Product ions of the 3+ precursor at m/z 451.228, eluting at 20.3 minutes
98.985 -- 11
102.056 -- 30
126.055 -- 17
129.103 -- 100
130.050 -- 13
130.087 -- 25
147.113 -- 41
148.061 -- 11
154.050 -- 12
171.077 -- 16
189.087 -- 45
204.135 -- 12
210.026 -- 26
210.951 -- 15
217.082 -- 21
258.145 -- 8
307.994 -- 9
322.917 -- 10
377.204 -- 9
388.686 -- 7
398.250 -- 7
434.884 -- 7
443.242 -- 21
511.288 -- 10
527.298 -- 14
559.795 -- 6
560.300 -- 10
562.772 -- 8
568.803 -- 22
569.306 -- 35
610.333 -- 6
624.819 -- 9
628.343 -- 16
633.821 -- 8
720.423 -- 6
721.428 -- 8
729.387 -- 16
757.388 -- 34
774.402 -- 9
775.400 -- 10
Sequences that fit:
1. SEDSNVKTDKTK (90%)
Monoisotopic mass: 1350.6627 Da; Intensity explained: 39%; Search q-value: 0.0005; Observed mass: 1350.662 Da; Order not fixed by the main ion series: S1-E2, D3-V6, K7-T11
Explained peaks:
102.06: Imm-E
129.10: y1-H2O
130.09: y1-NH3
147.11: y1
189.09: a2
217.08: b2
559.80: y10-NH3++
720.42: y6

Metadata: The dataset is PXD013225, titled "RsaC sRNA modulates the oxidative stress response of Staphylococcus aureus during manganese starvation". Sample from Staphylococcus aureus. Sample conditions: material: cytoplasmic proteins; method: label-free nanoLC-MS/MS. Proteins were subjected to digestion with trypsin.